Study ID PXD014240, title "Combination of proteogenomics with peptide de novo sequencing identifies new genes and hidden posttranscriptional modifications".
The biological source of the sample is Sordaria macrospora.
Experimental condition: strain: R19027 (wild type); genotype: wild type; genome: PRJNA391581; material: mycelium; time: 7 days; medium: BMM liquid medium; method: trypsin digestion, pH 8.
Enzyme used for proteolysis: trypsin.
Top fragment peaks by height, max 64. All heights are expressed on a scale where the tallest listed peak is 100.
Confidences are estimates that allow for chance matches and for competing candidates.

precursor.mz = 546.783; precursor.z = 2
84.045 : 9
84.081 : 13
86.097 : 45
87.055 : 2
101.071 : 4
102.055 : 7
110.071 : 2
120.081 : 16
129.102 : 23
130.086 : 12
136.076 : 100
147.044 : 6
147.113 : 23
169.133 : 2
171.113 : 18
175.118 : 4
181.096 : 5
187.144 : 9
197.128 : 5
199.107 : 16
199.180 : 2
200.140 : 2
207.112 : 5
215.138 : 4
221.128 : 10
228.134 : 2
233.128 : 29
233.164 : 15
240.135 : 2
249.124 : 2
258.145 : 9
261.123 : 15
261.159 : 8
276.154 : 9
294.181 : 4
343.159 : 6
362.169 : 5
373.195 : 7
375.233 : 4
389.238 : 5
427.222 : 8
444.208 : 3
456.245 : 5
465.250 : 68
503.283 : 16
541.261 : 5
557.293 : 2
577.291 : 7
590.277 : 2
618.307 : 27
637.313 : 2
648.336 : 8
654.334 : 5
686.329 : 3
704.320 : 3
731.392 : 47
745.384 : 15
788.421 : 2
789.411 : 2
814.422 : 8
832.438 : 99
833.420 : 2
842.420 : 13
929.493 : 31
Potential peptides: {"YPTLN[+0.9840]NLEK": 0.95}
Modified residues: deamidation on N5 | Chemical formula: C49H77N11O17 | Monoisotopic mass: 1091.5499 Da | Matched intensity: 81% | Protein: Protein YOP1 (SMACR_06633, A0A8S8ZLR5) | Precursor neutral mass: 1091.551 Da
Assigned peaks: [(84.045, "imm. E-H2O"), (84.081, "imm. K-NH3"), (86.097, "imm. L/I"), (87.055, "imm. N"), (102.055, "imm. E"), (129.102, "y1-H2O"), (130.086, "y1-NH3"), (136.076, "imm. Y"), (147.113, "y1"), (171.113, "int(PT-CO)"), (181.096, "int(PT-H2O)"), (187.144, "int(TL-CO)"), (197.128, "int(TL-H2O)"), (199.107, "int(PT)"), (200.140, "int(NL-CO)"), (215.138, "int(TL)"), (228.134, "int(NL)"), (233.128, "a2"), (258.145, "y2-H2O"), (261.123, "b2"), (276.154, "y2"), (343.159, "int(LN[+0.9840]N)"), (362.169, "b3"), (389.238, "y3"), (444.208, "int(TLN[+0.9840]N)"), (456.245, "y8-H2O 2+"), (465.250, "y8 2+"), (503.283, "y4"), (541.261, "int(PTLN[+0.9840]N)"), (590.277, "b5"), (618.307, "y5"), (704.320, "b6"), (731.392, "y6"), (814.422, "y7-H2O"), (832.438, "y7"), (929.493, "y8")]